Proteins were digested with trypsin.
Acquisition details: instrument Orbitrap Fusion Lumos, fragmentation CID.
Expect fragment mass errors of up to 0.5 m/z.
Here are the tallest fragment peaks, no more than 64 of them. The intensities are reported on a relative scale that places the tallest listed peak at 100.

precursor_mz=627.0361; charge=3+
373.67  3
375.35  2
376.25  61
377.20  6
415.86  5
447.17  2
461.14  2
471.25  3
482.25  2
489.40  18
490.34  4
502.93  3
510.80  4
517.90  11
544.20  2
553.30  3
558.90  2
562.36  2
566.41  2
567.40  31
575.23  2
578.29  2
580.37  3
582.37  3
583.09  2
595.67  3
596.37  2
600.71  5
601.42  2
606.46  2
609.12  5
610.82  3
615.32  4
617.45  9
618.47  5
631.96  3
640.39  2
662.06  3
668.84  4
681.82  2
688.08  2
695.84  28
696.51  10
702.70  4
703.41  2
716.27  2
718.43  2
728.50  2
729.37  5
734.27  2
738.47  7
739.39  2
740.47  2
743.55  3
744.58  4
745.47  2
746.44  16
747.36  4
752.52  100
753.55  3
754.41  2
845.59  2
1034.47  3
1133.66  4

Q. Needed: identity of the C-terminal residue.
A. Lysine, K.

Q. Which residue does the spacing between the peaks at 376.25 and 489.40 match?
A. A residue mass of 113.08, that of leucine or isoleucine (L/I), matches the observed gap of 113.15.

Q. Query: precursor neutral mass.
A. A neutral mass of 1878.086 Da follows from (m/z − 1.00728) × 3.

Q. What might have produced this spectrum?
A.
1) LK[TMT6plex]EYEAAVEQLK[TMT6plex] (0.99)

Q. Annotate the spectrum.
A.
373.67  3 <none>
375.35  2 <none>
376.25  61 <y1>
377.20  6 <y1 iso1>
415.86  5 <none>
447.17  2 <none>
461.14  2 <none>
471.25  3 <none>
482.25  2 <none>
489.40  18 <y2>
490.34  4 <y2 iso1>
502.93  3 <none>
510.80  4 <none>
517.90  11 <b7++>
544.20  2 <none>
553.30  3 <none>
558.90  2 <none>
562.36  2 <none>
566.41  2 <none>
567.40  31 <b8++>
575.23  2 <none>
578.29  2 <none>
580.37  3 <none>
582.37  3 <b3-H2O>
583.09  2 <none>
595.67  3 <none>
596.37  2 <none>
600.71  5 <none>
601.42  2 <none>
606.46  2 <none>
609.12  5 <none>
610.82  3 <none>
615.32  4 <none>
617.45  9 <y3>
618.47  5 <y3 iso1>
631.96  3 <none>
640.39  2 <none>
662.06  3 <none>
668.84  4 <none>
681.82  2 <none>
688.08  2 <none>
695.84  28 <b10++ or y10-H2O++>
696.51  10 <none>
702.70  4 <none>
703.41  2 <none>
716.27  2 <none>
718.43  2 <none>
728.50  2 <none>
729.37  5 <none>
734.27  2 <none>
738.47  7 <none>
739.39  2 <none>
740.47  2 <none>
743.55  3 <none>
744.58  4 <none>
745.47  2 <none>
746.44  16 <y4>
747.36  4 <y4 iso1>
752.52  100 <b11++>
753.55  3 <none>
754.41  2 <none>
845.59  2 <y5>
1034.47  3 <none>
1133.66  4 <b8>

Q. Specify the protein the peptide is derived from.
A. ATPase family AAA domain-containing protein 3A (ATAD3A, Q9NVI7), residues 93 to 104 (not unique: other genes encoding it, 1).

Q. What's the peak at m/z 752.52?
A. At m/z 752.52 the ion is b11++, which denotes the first 11 residues (LKEYEAAVEQL), charge 2+.